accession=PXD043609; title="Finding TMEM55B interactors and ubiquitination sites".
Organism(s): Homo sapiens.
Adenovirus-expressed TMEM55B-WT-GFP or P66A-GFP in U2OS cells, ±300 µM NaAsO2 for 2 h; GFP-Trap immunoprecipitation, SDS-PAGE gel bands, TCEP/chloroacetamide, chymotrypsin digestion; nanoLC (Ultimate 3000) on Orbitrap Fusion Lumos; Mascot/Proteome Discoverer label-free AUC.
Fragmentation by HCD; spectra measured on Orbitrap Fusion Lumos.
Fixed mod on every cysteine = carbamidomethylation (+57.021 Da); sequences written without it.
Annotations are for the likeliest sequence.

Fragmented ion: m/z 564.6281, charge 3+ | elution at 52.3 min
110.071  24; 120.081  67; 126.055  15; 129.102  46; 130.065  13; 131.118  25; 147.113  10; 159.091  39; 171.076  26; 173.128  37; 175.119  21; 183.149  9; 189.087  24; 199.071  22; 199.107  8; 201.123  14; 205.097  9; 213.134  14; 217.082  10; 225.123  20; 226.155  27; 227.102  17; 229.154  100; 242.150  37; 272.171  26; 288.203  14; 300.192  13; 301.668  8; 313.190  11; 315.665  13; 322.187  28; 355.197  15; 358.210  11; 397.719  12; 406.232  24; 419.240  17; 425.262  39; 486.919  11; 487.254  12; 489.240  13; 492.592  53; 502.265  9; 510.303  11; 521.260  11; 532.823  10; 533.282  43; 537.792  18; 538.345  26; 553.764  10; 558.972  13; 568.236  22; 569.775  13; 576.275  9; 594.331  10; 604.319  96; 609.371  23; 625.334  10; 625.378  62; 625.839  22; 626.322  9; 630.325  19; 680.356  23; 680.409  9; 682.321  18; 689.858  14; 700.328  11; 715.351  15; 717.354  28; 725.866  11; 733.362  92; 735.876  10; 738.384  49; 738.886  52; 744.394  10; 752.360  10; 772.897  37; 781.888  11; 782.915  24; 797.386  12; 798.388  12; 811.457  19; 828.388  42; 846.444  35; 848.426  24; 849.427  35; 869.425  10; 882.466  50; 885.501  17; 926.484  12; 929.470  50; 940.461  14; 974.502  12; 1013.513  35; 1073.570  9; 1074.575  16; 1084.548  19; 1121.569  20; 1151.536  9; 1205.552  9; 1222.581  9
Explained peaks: 229.154 -> y2, 120.081 -> Imm-F, 242.150 -> b2, 717.354 -> y13-NH3²⁺, 110.071 -> Imm-H, 225.123 -> b2-NH3, 419.240 -> y4-H2O, 569.775 -> y10²⁺, 300.192 -> y3, 725.866 -> y13²⁺, 626.322 -> y11²⁺
Proposed sequence: LQQAIAMHSQFHAPL [fairly high]
PTMs: none
Formula: C76H118N22O20S
Calculated mass: 1690.8613 Da
Precursor mass error: +0.7 ppm
Matched intensity: 15%
From protein: Vacuolar protein sorting-associated protein 37A (VPS37A, Q8NEZ2)
Residues: 383-397
Protein's organism: Homo sapiens